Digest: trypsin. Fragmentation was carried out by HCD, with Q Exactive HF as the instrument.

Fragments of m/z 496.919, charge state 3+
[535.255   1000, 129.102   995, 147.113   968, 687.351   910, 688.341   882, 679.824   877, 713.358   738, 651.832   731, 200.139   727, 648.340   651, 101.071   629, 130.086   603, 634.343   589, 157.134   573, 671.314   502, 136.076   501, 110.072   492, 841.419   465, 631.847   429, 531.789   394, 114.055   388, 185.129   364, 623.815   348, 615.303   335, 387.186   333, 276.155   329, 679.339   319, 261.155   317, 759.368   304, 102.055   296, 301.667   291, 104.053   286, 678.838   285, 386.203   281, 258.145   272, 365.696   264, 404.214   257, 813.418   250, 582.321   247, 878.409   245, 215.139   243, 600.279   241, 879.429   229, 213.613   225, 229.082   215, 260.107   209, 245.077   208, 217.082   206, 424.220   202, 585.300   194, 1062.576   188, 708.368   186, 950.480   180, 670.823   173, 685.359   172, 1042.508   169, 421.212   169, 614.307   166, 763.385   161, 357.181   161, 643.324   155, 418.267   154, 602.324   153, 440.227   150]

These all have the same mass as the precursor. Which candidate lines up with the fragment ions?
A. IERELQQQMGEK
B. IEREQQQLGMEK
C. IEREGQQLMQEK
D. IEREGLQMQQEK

Select C (IEREGQQLMQEK).

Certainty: 0.90
Fragment ions: y1 +K at 147.113 | y2 +E at 276.155 | y3 +Q at 404.214 | y4 +M at 535.255 | y5 +L at 648.340 | y10++ at 623.815 | y11++ +E at 688.341 | b5 at 585.300 | b6 +Q at 713.358 | b6++ at 357.181 | b7 +Q at 841.419 | b7++ at 421.212 | y1-H2O at 129.102 | y1-NH3 at 130.086 | y2-H2O at 258.145 | y3-H2O at 386.203 | y3-NH3 at 387.186 | y6-NH3 at 759.368 | y10-NH3++ at 615.303 | y11-NH3++ at 679.824 | a2 at 215.139 | a6 at 685.359 | a7 at 813.418 | internal MQ at 260.107 | immonium Q at 101.071 | immonium E at 102.055 | immonium M at 104.053